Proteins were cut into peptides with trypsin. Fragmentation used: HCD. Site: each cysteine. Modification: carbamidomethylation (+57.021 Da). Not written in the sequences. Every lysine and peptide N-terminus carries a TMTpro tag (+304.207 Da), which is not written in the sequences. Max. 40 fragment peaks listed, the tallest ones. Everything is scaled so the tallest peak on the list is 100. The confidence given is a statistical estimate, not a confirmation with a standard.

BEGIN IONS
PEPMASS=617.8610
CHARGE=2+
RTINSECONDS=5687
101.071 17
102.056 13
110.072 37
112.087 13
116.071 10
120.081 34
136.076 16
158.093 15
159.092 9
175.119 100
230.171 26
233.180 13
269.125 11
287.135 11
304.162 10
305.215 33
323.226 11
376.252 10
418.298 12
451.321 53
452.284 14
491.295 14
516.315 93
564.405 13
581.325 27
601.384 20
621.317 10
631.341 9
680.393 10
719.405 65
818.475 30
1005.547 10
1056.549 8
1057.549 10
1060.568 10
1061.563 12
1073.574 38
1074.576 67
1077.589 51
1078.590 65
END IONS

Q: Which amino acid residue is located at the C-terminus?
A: R, that is, arginine.

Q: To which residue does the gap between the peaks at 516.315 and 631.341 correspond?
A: The difference is 115.026, which corresponds to aspartate (D), residue mass 115.027.

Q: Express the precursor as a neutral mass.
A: The value is 1233.707 Da, the product of (m/z − 1.00728) and 2.

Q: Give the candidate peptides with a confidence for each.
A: WLDVIER
Probability correct: 99%

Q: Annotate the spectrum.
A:
  175.119 y1 +R
  304.162 y2 +E
  516.315 y4 +VI
  631.341 y5 +D
  491.295 b1 +W
  719.405 b3 +LD
  818.475 b4 +V
  158.093 y1-NH3
  287.135 y2-NH3
  102.056 immonium E
  112.087 immonium R-NH3
  159.092 immonium W
  305.215 whole tag